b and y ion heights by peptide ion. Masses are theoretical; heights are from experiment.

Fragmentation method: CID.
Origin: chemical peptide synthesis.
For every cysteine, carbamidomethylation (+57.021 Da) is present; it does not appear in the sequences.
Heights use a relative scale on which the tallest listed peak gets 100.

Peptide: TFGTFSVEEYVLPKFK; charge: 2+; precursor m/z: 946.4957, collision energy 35
294.181 10 y2
306.145 8 b3
407.193 25 b4
422.276 9 y3
512.297 3 y8 2+
519.329 100 y4
554.261 16 b5
576.819 3 y9 2+
626.353 2 y10 2+
632.413 45 y5
641.293 30 b6
669.869 5 y11 2+
731.481 49 y6
740.361 20 b7
743.403 16 y12 2+
793.927 13 y13 2+
799.909 6 b14 2+
822.438 65 y14 2+
869.404 19 b8
873.443 8 b15 2+
894.545 41 y7
895.972 17 y15 2+
998.447 8 b9
1023.587 55 y8
1152.630 82 y9
1161.510 11 b10
1251.698 65 y10
1260.578 20 b11
1338.730 73 y11
1373.662 18 b12
1470.715 4 b13
1485.799 20 y12
1586.846 4 y13
1598.810 13 b14
1643.868 16 y14
1745.879 9 b15

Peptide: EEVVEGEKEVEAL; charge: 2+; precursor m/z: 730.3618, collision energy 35
259.092 3 b2
332.182 8 y3
358.161 9 b3
409.219 1 y7 2+
431.250 5 y4
437.729 1 y8 2+
450.719 1 b8 2+
457.229 9 b4
502.251 5 y9 2+
515.240 2 b9 2+
551.785 6 y10 2+
560.293 3 y5
564.775 6 b10 2+
586.272 17 b5
601.319 7 y11 2+
629.296 43 b11 2+
643.293 11 b6
664.814 100 b12 2+
665.840 15 y12 2+
688.388 17 y6
772.336 11 b7
817.430 6 y7
874.452 31 y8
900.431 9 b8
1003.494 23 y9
1029.474 11 b9
1102.563 13 y10
1128.542 31 b10
1201.631 6 y11
1257.584 30 b11
1328.622 3 b12
1330.674 3 y12

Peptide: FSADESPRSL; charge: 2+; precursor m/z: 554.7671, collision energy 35
219.134 3 y2
235.108 30 b2
306.145 5 b3
344.685 1 y6 2+
375.235 11 y3
402.198 3 y7 2+
421.172 34 b4
437.717 23 y8 2+
445.704 13 b8 2+
472.288 93 y4
481.233 17 y9 2+
489.220 15 b9 2+
559.320 17 y5
637.246 20 b6
688.362 53 y6
734.299 2 b7
803.389 58 y7
874.427 100 y8
890.400 6 b8
961.458 15 y9

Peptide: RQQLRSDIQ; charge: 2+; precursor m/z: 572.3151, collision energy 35
341.709 4 b5 2+
385.225 4 b6 2+
413.226 2 b3
442.738 100 b7 2+
499.281 8 b8 2+
526.310 3 b4
618.321 1 y5
731.405 1 y6
859.463 2 y7
987.522 3 y8

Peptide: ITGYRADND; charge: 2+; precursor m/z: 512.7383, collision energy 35
215.139 19 b2
248.088 3 y2
363.115 2 y3
389.198 3 b7 2+
405.672 5 y7 2+
434.152 8 y4
435.224 6 b4
446.220 25 b8 2+
456.196 12 y8 2+
590.253 6 y5
591.325 9 b5
662.362 4 b6
753.316 5 y6
777.389 11 b7
810.338 100 y7
891.432 3 b8
911.385 20 y8